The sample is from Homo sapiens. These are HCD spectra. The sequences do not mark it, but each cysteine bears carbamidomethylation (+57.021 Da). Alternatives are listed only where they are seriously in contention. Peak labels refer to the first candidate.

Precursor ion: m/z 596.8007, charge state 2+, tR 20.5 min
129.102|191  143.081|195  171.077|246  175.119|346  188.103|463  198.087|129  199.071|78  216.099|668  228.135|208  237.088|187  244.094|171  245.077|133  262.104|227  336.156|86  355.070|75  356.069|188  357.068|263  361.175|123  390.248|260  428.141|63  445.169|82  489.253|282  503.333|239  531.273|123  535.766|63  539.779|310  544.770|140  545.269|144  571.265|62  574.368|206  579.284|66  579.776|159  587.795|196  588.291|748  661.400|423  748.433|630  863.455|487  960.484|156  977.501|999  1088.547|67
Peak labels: y(1) +R at 175.119 | y(3) +SK at 390.248 | y(4) +L at 503.333 | y(5) +A at 574.368 | y(6) +S at 661.400 | y(7) +S at 748.433 | y(8) +D at 863.455 | y(9) +N at 977.501 | y(9)++ at 489.253 | y(10)++ +T at 539.779 | b(2) +NT at 216.099 | b(4) +ND at 445.169 | y(9)-NH3 at 960.484 | b(2)-H2O at 198.087 | b(2)-NH3 at 199.071 | b(4)-NH3 at 428.141 | a(2) at 188.103 | parent-H2O++ at 587.795 | parent-NH3++ at 588.291
Proposed sequence: NTNDSSALSKR
Confidence: firm, 99%
Elemental formula: C46H81N17O20 | Protein: tRNA wybutosine-synthesizing protein 4 (LCMT2, O60294) | Position in protein: 15-25